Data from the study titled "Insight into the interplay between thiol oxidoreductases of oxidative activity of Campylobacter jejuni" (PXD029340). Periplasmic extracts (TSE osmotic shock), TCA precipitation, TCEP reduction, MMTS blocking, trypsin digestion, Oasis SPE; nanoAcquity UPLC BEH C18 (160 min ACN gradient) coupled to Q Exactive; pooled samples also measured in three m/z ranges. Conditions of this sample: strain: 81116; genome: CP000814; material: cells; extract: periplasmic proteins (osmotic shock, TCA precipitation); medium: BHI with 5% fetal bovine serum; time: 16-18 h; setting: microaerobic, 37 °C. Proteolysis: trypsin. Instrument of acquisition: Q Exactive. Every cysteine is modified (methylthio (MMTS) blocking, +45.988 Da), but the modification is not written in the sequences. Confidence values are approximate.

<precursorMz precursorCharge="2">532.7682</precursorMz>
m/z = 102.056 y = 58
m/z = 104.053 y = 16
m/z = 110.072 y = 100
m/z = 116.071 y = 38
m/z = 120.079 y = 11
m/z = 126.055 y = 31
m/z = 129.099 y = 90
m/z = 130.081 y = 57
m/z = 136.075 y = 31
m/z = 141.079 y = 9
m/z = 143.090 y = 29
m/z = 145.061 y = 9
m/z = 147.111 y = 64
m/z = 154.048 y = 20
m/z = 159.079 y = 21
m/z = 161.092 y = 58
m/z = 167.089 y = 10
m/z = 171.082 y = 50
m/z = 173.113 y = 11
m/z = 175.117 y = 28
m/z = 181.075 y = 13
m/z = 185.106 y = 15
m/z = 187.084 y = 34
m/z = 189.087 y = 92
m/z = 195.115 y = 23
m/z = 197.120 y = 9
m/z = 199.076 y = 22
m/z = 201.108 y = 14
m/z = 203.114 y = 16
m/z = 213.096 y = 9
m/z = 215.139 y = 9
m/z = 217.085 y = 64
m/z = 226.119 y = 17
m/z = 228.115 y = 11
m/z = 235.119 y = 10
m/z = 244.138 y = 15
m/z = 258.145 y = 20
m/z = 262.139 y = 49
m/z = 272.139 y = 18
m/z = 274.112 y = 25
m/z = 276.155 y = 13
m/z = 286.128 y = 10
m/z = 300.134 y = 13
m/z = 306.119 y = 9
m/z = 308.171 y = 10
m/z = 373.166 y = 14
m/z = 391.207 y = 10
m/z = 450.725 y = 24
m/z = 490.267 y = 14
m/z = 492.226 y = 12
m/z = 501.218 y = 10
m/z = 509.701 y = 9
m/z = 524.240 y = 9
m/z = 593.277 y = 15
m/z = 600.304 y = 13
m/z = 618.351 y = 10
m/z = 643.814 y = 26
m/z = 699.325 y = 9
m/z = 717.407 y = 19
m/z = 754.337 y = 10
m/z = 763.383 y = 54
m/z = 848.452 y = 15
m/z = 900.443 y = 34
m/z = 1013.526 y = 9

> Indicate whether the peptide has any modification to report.
No modifications to list.

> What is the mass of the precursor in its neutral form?
Neutral mass = 2 × (m/z − 1.00728) = 1063.522 Da.

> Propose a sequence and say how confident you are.
SEMVQTLEK
Probability correct: 0.99

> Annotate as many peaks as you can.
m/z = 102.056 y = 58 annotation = Imm-E
m/z = 104.053 y = 16 annotation = Imm-M
m/z = 110.072 y = 100 annotation = unknown
m/z = 116.071 y = 38 annotation = unknown
m/z = 120.079 y = 11 annotation = unknown
m/z = 126.055 y = 31 annotation = unknown
m/z = 129.099 y = 90 annotation = unknown
m/z = 130.081 y = 57 annotation = unknown
m/z = 136.075 y = 31 annotation = unknown
m/z = 141.079 y = 9 annotation = unknown
m/z = 143.090 y = 29 annotation = unknown
m/z = 145.061 y = 9 annotation = unknown
m/z = 147.111 y = 64 annotation = y1
m/z = 154.048 y = 20 annotation = unknown
m/z = 159.079 y = 21 annotation = unknown
m/z = 161.092 y = 58 annotation = unknown
m/z = 167.089 y = 10 annotation = unknown
m/z = 171.082 y = 50 annotation = unknown
m/z = 173.113 y = 11 annotation = unknown
m/z = 175.117 y = 28 annotation = unknown
m/z = 181.075 y = 13 annotation = unknown
m/z = 185.106 y = 15 annotation = unknown
m/z = 187.084 y = 34 annotation = unknown
m/z = 189.087 y = 92 annotation = a2
m/z = 195.115 y = 23 annotation = unknown
m/z = 197.120 y = 9 annotation = unknown
m/z = 199.076 y = 22 annotation = unknown
m/z = 201.108 y = 14 annotation = unknown
m/z = 203.114 y = 16 annotation = unknown
m/z = 213.096 y = 9 annotation = unknown
m/z = 215.139 y = 9 annotation = unknown
m/z = 217.085 y = 64 annotation = b2
m/z = 226.119 y = 17 annotation = unknown
m/z = 228.115 y = 11 annotation = unknown
m/z = 235.119 y = 10 annotation = unknown
m/z = 244.138 y = 15 annotation = unknown
m/z = 258.145 y = 20 annotation = y2-H2O
m/z = 262.139 y = 49 annotation = unknown
m/z = 272.139 y = 18 annotation = unknown
m/z = 274.112 y = 25 annotation = unknown
m/z = 276.155 y = 13 annotation = y2
m/z = 286.128 y = 10 annotation = unknown
m/z = 300.134 y = 13 annotation = unknown
m/z = 306.119 y = 9 annotation = unknown
m/z = 308.171 y = 10 annotation = unknown
m/z = 373.166 y = 14 annotation = unknown
m/z = 391.207 y = 10 annotation = unknown
m/z = 450.725 y = 24 annotation = unknown
m/z = 490.267 y = 14 annotation = unknown
m/z = 492.226 y = 12 annotation = unknown
m/z = 501.218 y = 10 annotation = unknown
m/z = 509.701 y = 9 annotation = unknown
m/z = 524.240 y = 9 annotation = unknown
m/z = 593.277 y = 15 annotation = unknown
m/z = 600.304 y = 13 annotation = unknown
m/z = 618.351 y = 10 annotation = y5
m/z = 643.814 y = 26 annotation = unknown
m/z = 699.325 y = 9 annotation = unknown
m/z = 717.407 y = 19 annotation = y6
m/z = 754.337 y = 10 annotation = unknown
m/z = 763.383 y = 54 annotation = unknown
m/z = 848.452 y = 15 annotation = y7
m/z = 900.443 y = 34 annotation = unknown
m/z = 1013.526 y = 9 annotation = unknown

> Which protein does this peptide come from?
Glutamine synthetase (glnA, A0A5T1D121), residues 200 to 208 (shared; other genes: 3).